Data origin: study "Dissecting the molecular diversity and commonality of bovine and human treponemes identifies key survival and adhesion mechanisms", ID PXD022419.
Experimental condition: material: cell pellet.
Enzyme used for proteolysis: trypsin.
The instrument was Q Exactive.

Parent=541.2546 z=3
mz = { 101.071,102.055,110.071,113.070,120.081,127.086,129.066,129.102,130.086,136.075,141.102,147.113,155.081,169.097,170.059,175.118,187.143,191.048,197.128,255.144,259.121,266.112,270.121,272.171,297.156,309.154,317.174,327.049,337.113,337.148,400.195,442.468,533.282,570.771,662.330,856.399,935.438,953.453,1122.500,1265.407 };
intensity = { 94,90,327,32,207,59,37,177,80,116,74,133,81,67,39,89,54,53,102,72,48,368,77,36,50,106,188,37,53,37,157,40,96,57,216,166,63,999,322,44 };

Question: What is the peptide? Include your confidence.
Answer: EGPAQWPGHENFPR - confident

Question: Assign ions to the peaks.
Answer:
- imm Q, 101.071
- a1, 102.055
- imm H, 110.071
- imm F, 120.081
- internal-GP-28, 127.086
- internal-PA-28, 141.102
- internal-GP, 155.081
- internal-PA, 169.097
- y1, 175.118
- y2-17, 255.144
- b3-18, 266.112
- y2, 272.171
- internal-PAQ, 297.156
- b4-18, 337.148
- y6^2, 400.195
- y4, 533.282
- y5, 662.330
- y7, 856.399
- y8-18, 935.438
- y8, 953.453
- y9-17, 1122.500

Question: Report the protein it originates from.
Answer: Mannosylglycerate hydrolase MGH1-like glycoside hydrolase domain-containing protein (HMPREF9195_00575, A0AA87NNN8, Treponema medium), residues 361 to 374.

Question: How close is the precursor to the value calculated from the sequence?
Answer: Theoretical m/z = 541.2551, thus error = -0.8 ppm.

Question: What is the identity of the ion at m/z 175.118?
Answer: The m/z 175.118 peak is y1, meaning the last residue (R), charge 1+.

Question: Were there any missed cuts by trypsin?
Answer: None present.